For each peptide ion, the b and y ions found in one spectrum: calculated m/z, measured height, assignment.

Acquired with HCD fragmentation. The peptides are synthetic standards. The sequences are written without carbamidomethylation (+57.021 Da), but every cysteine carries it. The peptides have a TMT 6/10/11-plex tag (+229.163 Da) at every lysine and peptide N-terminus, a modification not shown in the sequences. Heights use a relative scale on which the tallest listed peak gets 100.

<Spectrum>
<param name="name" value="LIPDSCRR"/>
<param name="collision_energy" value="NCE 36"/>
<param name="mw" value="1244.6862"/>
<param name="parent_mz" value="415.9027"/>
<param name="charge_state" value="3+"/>
<peak_mz>790.362 668.418 578.283 456.338 452.227 395.685 343.254 331.220 289.645 246.129 175.119 166.114</peak_mz>
<int>4 23 3 49 8 18 63 2 100 3 36 2</int>
<annotation>"y(6)" "b(4)" "y(4)" "b(2)" "y(7)²⁺" "y(6)²⁺" "b(1)" "y(2)" "y(4)²⁺" "y(3)²⁺" "y(1)" "y(2)²⁺"</annotation>
</Spectrum>

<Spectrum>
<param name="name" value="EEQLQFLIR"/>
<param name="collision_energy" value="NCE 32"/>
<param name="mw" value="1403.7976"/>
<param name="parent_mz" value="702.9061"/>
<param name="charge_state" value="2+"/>
<peak_mz>1230.693 1117.609 1046.599 1004.525 917.557 857.457 789.498 729.398 676.414 616.314 548.355 488.255 359.213 175.119</peak_mz>
<int>33 56 44 78 33 78 22 44 11 56 44 33 78 100</int>
<annotation>"b(8)" "b(7)" "y(8)" "b(6)" "y(7)" "b(5)" "y(6)" "b(4)" "y(5)" "b(3)" "y(4)" "b(2)" "b(1)" "y(1)"</annotation>
</Spectrum>

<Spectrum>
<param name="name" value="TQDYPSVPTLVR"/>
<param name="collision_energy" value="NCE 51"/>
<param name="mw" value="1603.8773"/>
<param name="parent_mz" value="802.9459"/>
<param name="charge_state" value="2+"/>
<peak_mz>1031.588 921.452 868.525 834.419 771.472 737.367 684.440 585.372 574.303 459.276 331.218 274.187 175.119</peak_mz>
<int>3 5 3 4 1 19 2 8 100 17 24 5 47</int>
<annotation>"y(9)" "b(6)" "y(8)" "b(5)" "y(7)" "b(4)" "y(6)" "y(5)" "b(3)" "b(2)" "b(1)" "y(2)" "y(1)"</annotation>
</Spectrum>

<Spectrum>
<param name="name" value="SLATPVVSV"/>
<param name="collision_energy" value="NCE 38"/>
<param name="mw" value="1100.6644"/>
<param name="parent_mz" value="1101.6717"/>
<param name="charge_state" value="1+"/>
<peak_mz>897.561 798.492 699.424 602.371 601.356 501.323 500.308 430.286 317.202 304.187 205.118</peak_mz>
<int>4 17 3 67 1 100 4 61 44 2 4</int>
<annotation>"b(7)" "b(6)" "b(5)" "b(4)" "y(6)" "b(3)" "y(5)" "b(2)" "b(1)" "y(3)" "y(2)"</annotation>
</Spectrum>

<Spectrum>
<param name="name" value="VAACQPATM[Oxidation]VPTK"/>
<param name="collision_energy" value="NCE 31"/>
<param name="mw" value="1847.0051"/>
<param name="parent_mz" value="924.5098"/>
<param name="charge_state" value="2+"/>
<peak_mz>1519.781 1472.744 1448.744 1377.707 1274.643 1217.676 1175.575 1089.618 1028.540 992.565 927.492 921.528 856.455 820.480 760.394 759.402 673.445 631.344 574.376 545.312 477.323 471.313 400.276 376.276 329.239</peak_mz>
<int>8 2 4 6 20 4 11 35 11 3 10 7 3 5 14 66 14 24 100 2 2 23 22 17 29</int>
<annotation>"y(12)" "b(12)" "y(11)" "y(10)" "b(10)" "y(9)" "b(9)" "y(8)" "b(8)" "y(7)" "b(7)" "y(6)" "b(6)" "y(5)" "y(12)²⁺" "b(5)" "y(4)" "b(4)" "y(3)" "y(8)²⁺" "y(2)" "b(3)" "b(2)" "y(1)" "b(1)"</annotation>
</Spectrum>

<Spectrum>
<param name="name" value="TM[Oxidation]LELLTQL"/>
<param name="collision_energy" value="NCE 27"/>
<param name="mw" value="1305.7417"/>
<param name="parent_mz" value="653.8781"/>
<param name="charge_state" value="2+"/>
<peak_mz>1047.596 946.548 833.464 720.380 591.337 478.253 474.292 361.208 260.160</peak_mz>
<int>56 100 97 53 7 5 9 29 31</int>
<annotation>"b(7)" "b(6)" "b(5)" "b(4)" "b(3)" "b(2)" "y(4)" "y(3)" "y(2)"</annotation>
</Spectrum>

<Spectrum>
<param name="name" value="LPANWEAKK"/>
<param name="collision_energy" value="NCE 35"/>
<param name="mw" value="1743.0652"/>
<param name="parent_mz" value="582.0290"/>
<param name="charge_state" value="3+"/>
<peak_mz>1119.693 940.509 933.613 811.466 804.571 733.534 701.416 684.906 652.890 625.387 617.371 560.350 511.344 467.310 440.307 402.789 376.276 367.270 343.254</peak_mz>
<int>2 4 5 3 7 4 100 3 8 10 14 10 4 6 3 25 25 3 97</int>
<annotation>"y(5)" "b(6)" "y(4)" "b(5)" "y(3)" "y(2)" "y(8)²⁺" "b(8)²⁺" "y(7)²⁺" "b(4)" "y(6)²⁺" "y(5)²⁺" "b(3)" "y(4)²⁺" "b(2)" "y(3)²⁺" "y(1)" "y(2)²⁺" "b(1)"</annotation>
</Spectrum>

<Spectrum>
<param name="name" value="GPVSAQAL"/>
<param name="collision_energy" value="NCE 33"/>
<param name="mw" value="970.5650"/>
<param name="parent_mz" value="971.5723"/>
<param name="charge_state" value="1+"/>
<peak_mz>840.478 769.441 685.388 641.382 570.345 489.267 483.313 384.244 331.198 287.192 132.102</peak_mz>
<int>54 100 9 63 80 1 69 8 2 34 1</int>
<annotation>"b(7)" "b(6)" "y(7)" "b(5)" "b(4)" "y(5)" "b(3)" "b(2)" "y(3)" "b(1)" "y(1)"</annotation>
</Spectrum>

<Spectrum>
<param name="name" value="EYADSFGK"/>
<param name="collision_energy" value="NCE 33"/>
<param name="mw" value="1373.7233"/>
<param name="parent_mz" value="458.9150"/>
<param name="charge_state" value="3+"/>
<peak_mz>795.372 708.340 667.398 593.313 580.366 522.276 433.297 376.276 290.686</peak_mz>
<int>4 12 18 6 19 25 100 28 5</int>
<annotation>"b(5)" "b(4)" "y(4)" "b(3)" "y(3)" "b(2)" "y(2)" "y(1)" "y(3)²⁺"</annotation>
</Spectrum>

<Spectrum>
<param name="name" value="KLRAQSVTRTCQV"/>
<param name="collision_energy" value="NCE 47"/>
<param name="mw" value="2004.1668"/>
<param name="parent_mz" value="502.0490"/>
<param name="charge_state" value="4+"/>
<peak_mz>1149.568 950.472 764.372 671.932 621.408 587.428 587.350 571.874 528.358 500.324 464.329 448.291 414.608 381.585 352.574 350.760 294.218 286.209 246.145 118.086</peak_mz>
<int>7 9 24 31 21 12 10 59 26 12 100 26 19 29 10 52 47 30 8 41</int>
<annotation>"y(10)" "y(8)" "y(6)" "b(8)²⁺" "b(7)²⁺" "b(1)" "b(11)³⁺" "b(6)²⁺" "b(5)²⁺" "b(9)³⁺" "b(4)²⁺" "b(8)³⁺" "b(7)³⁺" "b(6)³⁺" "b(5)³⁺" "b(2)²⁺" "b(1)²⁺" "b(3)³⁺" "y(2)" "y(1)"</annotation>
</Spectrum>

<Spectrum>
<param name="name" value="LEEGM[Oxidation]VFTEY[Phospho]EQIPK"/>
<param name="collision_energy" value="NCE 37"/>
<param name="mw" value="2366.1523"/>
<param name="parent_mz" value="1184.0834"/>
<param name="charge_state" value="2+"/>
<peak_mz>1781.754 1463.702 1215.586 1152.581 1086.543 1051.533 904.465 843.514 805.396 714.471 658.361 601.339 586.413 473.328 472.297 376.276 343.254</peak_mz>
<int>1 1 1 7 2 3 5 2 6 2 8 10 8 100 12 11 10</int>
<annotation>"b(12)" "y(9)" "y(7)" "b(8)" "y(6)" "b(7)" "b(6)" "y(5)" "b(5)" "y(4)" "b(4)" "b(3)" "y(3)" "y(2)" "b(2)" "y(1)" "b(1)"</annotation>
</Spectrum>

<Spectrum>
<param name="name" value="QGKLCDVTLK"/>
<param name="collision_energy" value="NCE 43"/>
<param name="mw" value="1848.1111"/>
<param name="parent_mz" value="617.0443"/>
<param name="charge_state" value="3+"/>
<peak_mz>1160.650 1077.618 964.534 804.503 772.508 746.452 737.429 689.476 680.887 630.363 590.407 580.829 523.315 489.360 443.300 415.250 386.758 376.276 358.229</peak_mz>
<int>8 5 9 5 4 10 3 27 12 12 33 100 7 29 8 9 22 76 39</int>
<annotation>"b(6)" "y(7)" "y(6)" "y(5)" "b(3)" "y(9)²⁺" "b(9)²⁺" "y(4)" "b(8)²⁺" "b(7)²⁺" "y(3)" "b(6)²⁺" "b(5)²⁺" "y(2)" "b(4)²⁺" "b(2)" "b(3)²⁺" "y(1)" "b(1)"</annotation>
</Spectrum>

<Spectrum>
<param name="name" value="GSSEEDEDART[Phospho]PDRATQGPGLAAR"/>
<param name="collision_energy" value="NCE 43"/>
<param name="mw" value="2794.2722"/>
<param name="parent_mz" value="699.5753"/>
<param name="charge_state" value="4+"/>
<peak_mz>1078.437 963.410 941.516 870.479 834.368 769.432 719.341 655.352 653.291 641.373 590.298 584.352 573.288 549.312 487.299 461.256 430.277 374.224 317.193 292.679 287.192 246.156 175.119</peak_mz>
<int>47 12 19 16 44 14 25 60 14 54 56 32 6 60 25 21 5 17 10 14 12 15 100</int>
<annotation>"b(8)" "b(7)" "y(10)" "y(9)" "b(6)" "y(8)" "b(5)" "y(13)²⁺" "b(10)²⁺" "y(7)" "b(4)" "y(6)" "y(16)³⁺" "y(11)²⁺" "y(5)" "b(3)" "y(4)" "b(2)" "y(3)" "y(6)²⁺" "b(1)" "y(2)" "y(1)"</annotation>
</Spectrum>

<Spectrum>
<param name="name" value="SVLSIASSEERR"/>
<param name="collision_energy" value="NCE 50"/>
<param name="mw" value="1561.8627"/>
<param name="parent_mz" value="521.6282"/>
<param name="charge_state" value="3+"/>
<peak_mz>834.406 800.508 763.369 729.471 676.337 616.387 529.355 460.263 416.271 338.672 331.220 317.202 230.635 175.119 166.114</peak_mz>
<int>2 1 2 3 1 49 66 2 100 1 4 64 5 69 14</int>
<annotation>"y(7)" "b(6)" "y(6)" "b(5)" "y(5)" "b(4)" "b(3)" "y(3)" "b(2)" "y(5)²⁺" "y(2)" "b(1)" "y(3)²⁺" "y(1)" "y(2)²⁺"</annotation>
</Spectrum>